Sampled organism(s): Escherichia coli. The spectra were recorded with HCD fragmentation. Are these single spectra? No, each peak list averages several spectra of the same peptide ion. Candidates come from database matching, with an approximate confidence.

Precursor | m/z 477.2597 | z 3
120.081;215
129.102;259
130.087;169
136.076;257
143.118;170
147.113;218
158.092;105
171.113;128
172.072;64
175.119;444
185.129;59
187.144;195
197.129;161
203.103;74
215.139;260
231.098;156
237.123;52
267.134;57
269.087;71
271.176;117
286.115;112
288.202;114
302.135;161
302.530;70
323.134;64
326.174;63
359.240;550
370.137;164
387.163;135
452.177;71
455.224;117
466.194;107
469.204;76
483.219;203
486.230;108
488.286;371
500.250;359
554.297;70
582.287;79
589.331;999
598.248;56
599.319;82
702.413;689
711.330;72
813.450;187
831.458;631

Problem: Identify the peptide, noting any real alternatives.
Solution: ITGNNVEITEALR (confidence 0.99)

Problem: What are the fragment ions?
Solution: 589.331 is y5 | 702.413 is y6 | 831.458 is y7 | 359.240 is y3 | 175.119 is y1 | 488.286 is y4 | 500.250 is b5 | 215.139 is b2 | 483.219 is b5-NH3 | 187.144 is a2 | 813.450 is y7-H2O | 197.129 is b2-H2O | 302.135 is internal-TEA | 231.098 is internal-TE | 387.163 is internal-TGNN | 271.176 is y2-NH3 | 288.202 is y2 | 286.115 is internal-GNN | 158.092 is y1-NH3 | 599.319 is b6 | 582.287 is b6-NH3 | 203.103 is internal-TE-CO | 711.330 is b7-NH3 | 172.072 is internal-GN | 185.129 is internal-AL